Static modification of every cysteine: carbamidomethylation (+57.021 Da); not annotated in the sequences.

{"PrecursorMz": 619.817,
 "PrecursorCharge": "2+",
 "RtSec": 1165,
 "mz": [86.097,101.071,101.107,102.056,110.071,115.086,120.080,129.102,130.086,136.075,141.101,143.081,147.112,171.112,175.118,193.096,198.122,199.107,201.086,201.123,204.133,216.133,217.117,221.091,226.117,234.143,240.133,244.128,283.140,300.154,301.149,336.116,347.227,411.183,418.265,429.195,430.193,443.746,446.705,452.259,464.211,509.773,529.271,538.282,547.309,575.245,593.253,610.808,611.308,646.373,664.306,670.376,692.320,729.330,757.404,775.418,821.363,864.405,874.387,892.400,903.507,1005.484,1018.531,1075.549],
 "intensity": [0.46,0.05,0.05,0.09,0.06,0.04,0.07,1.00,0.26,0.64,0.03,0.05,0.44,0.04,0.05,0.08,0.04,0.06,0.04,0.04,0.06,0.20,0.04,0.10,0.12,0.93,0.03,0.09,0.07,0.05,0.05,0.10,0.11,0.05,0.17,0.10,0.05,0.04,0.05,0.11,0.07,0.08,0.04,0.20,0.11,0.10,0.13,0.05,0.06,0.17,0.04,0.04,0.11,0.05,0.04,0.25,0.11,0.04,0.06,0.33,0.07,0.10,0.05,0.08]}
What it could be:
1. YGDKEVEAISK - high
Modifications: none; Formula: C54H87N13O20; Calculated monoisotopic mass: 1237.6190 Da; Share of listed intensity explained: 89%; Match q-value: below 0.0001; Protein: Heat shock protein 70 (PTTT1_LOCUS3339, A0A8J9X113); Residues: 58-68; Organism: Phaeodactylum tricornutum; Observed mass: 1237.619 Da; Residues the ladder does not order: none
Interpreted peaks:
86.097 → imm(L/I)
101.107 → imm(K)
102.056 → imm(E)
129.102 → y1-H2O
130.086 → y1-NH3
136.075 → imm(Y)
147.112 → y1
193.096 → a2
201.086 → internal EA
201.123 → internal IS
216.133 → y2-H2O
217.117 → y2-NH3
221.091 → b2
234.143 → y2
244.128 → internal DK
300.154 → internal VEA
301.149 → internal GDK
336.116 → b3
347.227 → y3
411.183 → b7 2+
418.265 → y4
429.195 → internal EVEA
430.193 → internal GDKE
443.746 → y8-NH3 2+
446.705 → b8 2+
452.259 → y8 2+
464.211 → b4
509.773 → y9 2+
529.271 → y10-H2O 2+
538.282 → y10 2+
547.309 → y5
575.245 → b5-H2O
593.253 → b5
610.808 → prec-H2O 2+
611.308 → prec-NH3 2+
646.373 → y6
692.320 → b6
757.404 → y7-H2O
775.418 → y7
821.363 → b7
864.405 → a8
874.387 → b8-H2O
892.400 → b8
903.507 → y8
1005.484 → b9
1018.531 → y9
1075.549 → y10

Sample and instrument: The sample material stems from Phaeodactylum tricornutum. Experimental condition: material: cells. Protease used: trypsin. Recorded on Q Exactive Plus.